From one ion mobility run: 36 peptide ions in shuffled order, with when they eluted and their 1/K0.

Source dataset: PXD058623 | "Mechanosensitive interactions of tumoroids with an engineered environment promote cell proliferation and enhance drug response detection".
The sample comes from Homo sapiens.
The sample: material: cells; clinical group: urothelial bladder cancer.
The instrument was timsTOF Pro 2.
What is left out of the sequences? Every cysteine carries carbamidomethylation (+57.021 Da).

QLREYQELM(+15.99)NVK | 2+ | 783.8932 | 14.8 min | 1.015
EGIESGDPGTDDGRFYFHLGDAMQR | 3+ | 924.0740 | 29.7 min | 0.955
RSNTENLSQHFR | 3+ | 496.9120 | 7.1 min | 0.781
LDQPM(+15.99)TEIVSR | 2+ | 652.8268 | 13.1 min | 0.923
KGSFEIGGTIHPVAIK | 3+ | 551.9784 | 21.6 min | 0.839
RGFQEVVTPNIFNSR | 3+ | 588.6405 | 28.1 min | 0.865
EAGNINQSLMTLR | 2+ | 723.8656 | 25.3 min | 0.972
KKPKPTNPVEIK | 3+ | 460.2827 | 5.7 min | 0.782
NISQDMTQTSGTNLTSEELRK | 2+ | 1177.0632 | 19.0 min | 1.225
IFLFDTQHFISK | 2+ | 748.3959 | 33.9 min | 1.016
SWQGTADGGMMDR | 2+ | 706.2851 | 16.6 min | 0.919
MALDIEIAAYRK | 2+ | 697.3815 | 27.5 min | 0.983
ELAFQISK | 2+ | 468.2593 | 22.8 min | 0.779
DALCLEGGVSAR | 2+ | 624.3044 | 14.7 min | 0.912
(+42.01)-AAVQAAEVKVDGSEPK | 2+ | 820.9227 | 20.7 min | 1.102
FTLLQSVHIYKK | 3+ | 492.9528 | 23.9 min | 0.788
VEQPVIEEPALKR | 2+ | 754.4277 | 17.3 min | 0.987
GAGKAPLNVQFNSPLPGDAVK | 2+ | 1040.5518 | 26.3 min | 1.189
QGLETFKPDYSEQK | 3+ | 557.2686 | 16.2 min | 0.834
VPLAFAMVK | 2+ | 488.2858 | 31.4 min | 0.800
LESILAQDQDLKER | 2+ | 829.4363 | 19.8 min | 1.086
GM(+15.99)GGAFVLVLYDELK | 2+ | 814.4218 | 41.4 min | 1.043
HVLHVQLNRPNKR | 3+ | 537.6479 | 6.9 min | 0.766
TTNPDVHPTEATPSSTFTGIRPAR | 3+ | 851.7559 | 16.9 min | 1.049
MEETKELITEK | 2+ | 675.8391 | 10.1 min | 0.940
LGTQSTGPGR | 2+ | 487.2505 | 5.5 min | 0.774
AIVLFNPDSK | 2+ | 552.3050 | 26.8 min | 0.840
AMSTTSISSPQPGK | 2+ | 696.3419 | 9.7 min | 0.920
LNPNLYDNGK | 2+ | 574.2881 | 12.6 min | 0.840
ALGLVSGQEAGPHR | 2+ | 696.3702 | 12.6 min | 0.953
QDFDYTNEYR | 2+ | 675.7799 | 16.9 min | 0.917
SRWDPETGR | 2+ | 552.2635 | 7.4 min | 0.820
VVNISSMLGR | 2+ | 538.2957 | 29.1 min | 0.841
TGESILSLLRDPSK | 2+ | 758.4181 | 33.0 min | 1.026
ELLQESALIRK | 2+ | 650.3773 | 20.3 min | 0.957
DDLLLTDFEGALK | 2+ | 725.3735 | 41.1 min | 0.958